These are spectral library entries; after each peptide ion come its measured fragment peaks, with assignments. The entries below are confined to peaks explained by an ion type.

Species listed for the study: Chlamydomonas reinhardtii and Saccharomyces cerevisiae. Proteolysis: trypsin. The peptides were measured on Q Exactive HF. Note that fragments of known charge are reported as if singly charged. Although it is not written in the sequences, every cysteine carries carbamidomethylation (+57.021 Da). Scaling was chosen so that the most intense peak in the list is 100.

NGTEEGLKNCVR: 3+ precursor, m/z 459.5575
[102.055]=21(immonium E) [141.066]=6(GT-18 internal)
[143.118]=30(GL-28 internal) [144.079]=17(a2)
[159.077]=7(GT internal) [171.113]=10(GL internal)
[172.072]=10(b2) [175.119]=38(y1)
[213.087]=6(TE-18 internal) [231.097]=9(TE internal)
[274.187]=8(y2) [434.217]=25(y3)
[548.261]=100(y4) [659.330]=10(y5-17)
[676.354]=67(y5) [789.438]=16(y6)
[829.431]=7(y7-17) [846.461]=96(y7)
[957.492]=56(y8-18) [975.503]=58(y8)
[1086.536]=58(y9-18) [1104.546]=50(y9)
[1187.581]=6(y10-18) [1205.595]=18(y10)
[1244.606]=13(y11-18) [1262.615]=41(y11)
Estimated probability: 99%